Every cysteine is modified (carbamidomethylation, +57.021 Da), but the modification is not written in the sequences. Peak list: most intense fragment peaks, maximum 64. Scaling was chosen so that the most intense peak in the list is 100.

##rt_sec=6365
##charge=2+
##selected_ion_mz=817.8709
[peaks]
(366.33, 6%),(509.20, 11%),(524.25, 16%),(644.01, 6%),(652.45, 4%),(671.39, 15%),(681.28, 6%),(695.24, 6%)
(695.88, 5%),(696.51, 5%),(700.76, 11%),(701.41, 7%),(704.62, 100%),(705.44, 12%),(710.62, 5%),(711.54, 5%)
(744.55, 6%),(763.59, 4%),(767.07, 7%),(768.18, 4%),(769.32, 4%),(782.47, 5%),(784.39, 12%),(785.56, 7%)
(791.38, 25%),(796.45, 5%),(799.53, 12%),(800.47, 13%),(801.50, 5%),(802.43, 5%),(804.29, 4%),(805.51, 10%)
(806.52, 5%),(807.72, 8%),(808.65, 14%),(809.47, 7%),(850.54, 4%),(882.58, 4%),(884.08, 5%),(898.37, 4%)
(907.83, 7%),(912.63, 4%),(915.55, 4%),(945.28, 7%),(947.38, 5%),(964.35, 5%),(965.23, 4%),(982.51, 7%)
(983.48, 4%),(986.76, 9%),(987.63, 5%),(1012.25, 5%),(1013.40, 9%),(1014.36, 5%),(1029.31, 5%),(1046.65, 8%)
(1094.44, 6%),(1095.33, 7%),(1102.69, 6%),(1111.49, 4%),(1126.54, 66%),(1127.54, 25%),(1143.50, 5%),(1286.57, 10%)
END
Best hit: FSNCPNMLFYVDK
Match confidence: near certain, 99%
Modifications: only the fixed ones
Precursor error: +0.2 ppm
Cleavages seen: 7 of 12
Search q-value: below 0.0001
Source protein: Sushi, von Willebrand factor type A, EGF and pentraxin domain-containing protein 1 (A0A8W8JQB4)
Precursor neutral mass: 1633.727 Da
Annotation:
509.20 b4
524.25 y4
671.39 y5
700.76 y11++
784.39 y6
785.56 y6 13C
808.65 p-H2O++
898.37 y7-NH3
915.55 y7
947.38 b8-NH3
964.35 b8
1094.44 b9-NH3
1111.49 b9
1126.54 y9
1127.54 y9 13C
1286.57 y10

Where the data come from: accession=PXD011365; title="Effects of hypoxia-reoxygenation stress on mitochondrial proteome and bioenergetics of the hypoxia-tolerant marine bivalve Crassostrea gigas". Organism of origin: Magallana gigas. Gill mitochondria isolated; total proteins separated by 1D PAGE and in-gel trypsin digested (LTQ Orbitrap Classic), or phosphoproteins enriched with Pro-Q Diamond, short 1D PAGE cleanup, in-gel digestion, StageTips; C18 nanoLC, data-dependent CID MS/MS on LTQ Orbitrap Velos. Sample conditions: material: gill mitochondria; extract: phosphoprotein-enriched mitochondrial proteins. Digested with trypsin. Fragment ions were generated by CID. The fragment scans are low resolution (about ±0.5 m/z).